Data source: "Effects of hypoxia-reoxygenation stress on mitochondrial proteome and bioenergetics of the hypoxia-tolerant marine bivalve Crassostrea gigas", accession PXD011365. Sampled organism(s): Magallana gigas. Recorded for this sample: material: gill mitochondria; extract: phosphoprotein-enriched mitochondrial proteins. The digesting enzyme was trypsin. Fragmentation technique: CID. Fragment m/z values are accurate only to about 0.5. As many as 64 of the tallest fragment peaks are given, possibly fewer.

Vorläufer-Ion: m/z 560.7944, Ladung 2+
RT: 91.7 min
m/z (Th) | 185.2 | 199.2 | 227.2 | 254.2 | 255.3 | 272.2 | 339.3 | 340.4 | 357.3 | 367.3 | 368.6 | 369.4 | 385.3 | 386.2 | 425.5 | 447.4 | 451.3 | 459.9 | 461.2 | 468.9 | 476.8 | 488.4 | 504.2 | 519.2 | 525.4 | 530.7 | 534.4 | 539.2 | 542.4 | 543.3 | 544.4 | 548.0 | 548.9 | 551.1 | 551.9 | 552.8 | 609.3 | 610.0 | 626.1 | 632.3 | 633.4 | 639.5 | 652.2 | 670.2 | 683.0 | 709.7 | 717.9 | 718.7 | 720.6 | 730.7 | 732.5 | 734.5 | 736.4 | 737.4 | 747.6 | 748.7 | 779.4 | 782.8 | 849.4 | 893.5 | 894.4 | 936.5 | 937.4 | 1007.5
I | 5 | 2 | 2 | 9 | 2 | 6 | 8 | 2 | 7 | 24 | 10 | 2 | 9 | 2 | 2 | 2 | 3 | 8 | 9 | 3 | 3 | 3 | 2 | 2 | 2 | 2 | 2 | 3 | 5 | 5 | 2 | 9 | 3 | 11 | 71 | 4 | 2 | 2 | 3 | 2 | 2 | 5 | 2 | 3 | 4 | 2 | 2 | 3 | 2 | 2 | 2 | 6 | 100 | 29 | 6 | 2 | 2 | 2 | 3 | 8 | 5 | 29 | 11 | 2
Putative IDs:
- IASLPGMFER - confident
Elemental formula: C50H81N13O14S; Calculated mass: 1119.5747 Da; Precursor mass error: -0.4 ppm; Bond coverage: 5 of 9; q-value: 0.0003; Measured neutral mass: 1119.574 Da; Residues whose order the peaks leave open: P5-M7, F8-R10
Fragment matches: b2 185.2, b3-H2O 254.2, b3 272.2, a4 357.3, b4-H2O 367.3, b4 385.3, b4 13C 386.2, y3 451.3, y8++ 468.9, precursor-H2O++ 551.9, y6 736.4, y6 13C 737.4, y7 849.4, y8 936.5, y8 13C 937.4, y9 1007.5